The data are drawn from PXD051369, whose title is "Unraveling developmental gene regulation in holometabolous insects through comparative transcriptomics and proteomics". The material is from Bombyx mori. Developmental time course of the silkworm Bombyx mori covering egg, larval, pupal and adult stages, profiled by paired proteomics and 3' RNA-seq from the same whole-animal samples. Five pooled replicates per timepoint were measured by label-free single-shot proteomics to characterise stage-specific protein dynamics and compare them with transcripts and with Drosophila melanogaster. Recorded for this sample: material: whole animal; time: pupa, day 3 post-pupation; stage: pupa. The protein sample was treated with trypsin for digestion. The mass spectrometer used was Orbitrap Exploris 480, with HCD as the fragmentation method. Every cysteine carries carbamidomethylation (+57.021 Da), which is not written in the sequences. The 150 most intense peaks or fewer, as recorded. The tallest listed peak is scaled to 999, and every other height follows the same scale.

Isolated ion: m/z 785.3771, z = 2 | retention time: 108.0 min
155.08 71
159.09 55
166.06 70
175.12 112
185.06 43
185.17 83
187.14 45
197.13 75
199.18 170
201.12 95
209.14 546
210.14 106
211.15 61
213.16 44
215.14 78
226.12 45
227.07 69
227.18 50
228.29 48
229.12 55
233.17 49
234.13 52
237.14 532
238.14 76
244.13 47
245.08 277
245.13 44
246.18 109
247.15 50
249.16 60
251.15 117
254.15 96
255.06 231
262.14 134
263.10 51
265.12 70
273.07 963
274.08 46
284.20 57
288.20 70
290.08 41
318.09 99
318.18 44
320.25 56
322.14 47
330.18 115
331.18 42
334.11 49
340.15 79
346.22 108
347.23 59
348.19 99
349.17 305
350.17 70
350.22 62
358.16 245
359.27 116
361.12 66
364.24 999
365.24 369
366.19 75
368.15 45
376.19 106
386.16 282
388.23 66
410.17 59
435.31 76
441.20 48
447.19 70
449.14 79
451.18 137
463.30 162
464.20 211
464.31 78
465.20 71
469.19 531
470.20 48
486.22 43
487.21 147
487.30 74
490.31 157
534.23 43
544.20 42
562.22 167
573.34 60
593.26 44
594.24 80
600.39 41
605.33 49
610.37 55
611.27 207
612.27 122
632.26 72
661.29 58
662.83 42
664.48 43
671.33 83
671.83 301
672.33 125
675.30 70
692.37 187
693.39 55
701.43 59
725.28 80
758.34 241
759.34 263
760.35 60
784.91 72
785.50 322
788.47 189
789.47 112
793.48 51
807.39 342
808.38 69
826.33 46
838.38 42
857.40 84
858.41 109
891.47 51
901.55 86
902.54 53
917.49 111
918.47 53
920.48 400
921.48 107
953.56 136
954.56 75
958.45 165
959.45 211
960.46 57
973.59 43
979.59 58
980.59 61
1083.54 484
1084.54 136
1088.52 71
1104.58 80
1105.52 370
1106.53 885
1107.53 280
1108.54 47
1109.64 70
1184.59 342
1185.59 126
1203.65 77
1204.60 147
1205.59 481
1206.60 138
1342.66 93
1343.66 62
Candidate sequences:
- [+42.0106]-DDLTYLDSDMLVK - highly likely, 85%
PTMs: acetylation on the N-terminus | Error: +7.4 ppm | Matched intensity: 28% | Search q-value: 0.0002 | Neutral mass: 1568.740 Da
Fragment assignments: y2 = 246.18, y3 = 359.27, y4 = 490.31, y5 = 605.33, y6 = 692.37, y7 = 807.39, y8 = 920.48, y9 = 1083.54, y10 = 1184.59, b2 = 273.07, b3 = 386.16, b4 = 487.21, b2-18 = 255.06, b3-18 = 368.15, b4-18 = 469.19, b5-18 = 632.26, a2 = 245.08, a3 = 358.16, DSD internal = 318.09, SDM internal = 334.11, SDML internal = 447.19, DSDM internal = 449.14, b2+i = 274.08, b4-18+i = 470.20, y8+i = 921.48, y9+i = 1084.54, y10+i = 1185.59